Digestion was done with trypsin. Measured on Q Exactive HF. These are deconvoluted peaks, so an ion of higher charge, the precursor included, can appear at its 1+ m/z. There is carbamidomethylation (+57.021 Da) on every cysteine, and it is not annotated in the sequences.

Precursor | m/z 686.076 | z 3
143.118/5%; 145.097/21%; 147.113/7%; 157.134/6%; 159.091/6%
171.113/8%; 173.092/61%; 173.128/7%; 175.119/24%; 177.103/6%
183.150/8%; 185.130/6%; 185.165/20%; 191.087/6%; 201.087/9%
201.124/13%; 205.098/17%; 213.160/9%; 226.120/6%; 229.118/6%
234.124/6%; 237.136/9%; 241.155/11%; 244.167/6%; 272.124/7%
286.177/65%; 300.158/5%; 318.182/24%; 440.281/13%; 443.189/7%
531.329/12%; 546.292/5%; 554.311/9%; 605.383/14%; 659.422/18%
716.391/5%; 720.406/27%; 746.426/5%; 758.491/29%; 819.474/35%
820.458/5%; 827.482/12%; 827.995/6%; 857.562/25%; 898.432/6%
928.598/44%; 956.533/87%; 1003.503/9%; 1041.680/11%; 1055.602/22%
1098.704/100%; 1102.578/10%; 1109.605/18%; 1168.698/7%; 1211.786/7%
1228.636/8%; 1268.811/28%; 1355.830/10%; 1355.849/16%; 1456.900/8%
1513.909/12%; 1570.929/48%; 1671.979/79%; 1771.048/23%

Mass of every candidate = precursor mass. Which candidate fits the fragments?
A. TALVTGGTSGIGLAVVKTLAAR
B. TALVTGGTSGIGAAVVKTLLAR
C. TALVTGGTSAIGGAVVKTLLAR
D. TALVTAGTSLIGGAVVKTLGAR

Best fit: A

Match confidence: almost certain
Annotated peaks:
175.119  y1
531.329  y5
659.422  y6
758.491  y7
857.562  y8
928.598  y9
1041.680  y10
1098.704  y11
1211.786  y12
1268.811  y13
1355.830  y14
1456.900  y15
1513.909  y16
1570.929  y17
1671.979  y18
1771.048  y19
173.092  b2
286.177  b3
827.482  y18-18(2+)
145.097  a2
143.118  int(GI-28)
157.134  int(AL-28)
171.113  int(GI)
173.128  int(VT-28)
185.130  int(AL)
185.165  int(LV-28)
201.124  int(VT)
213.160  int(LV)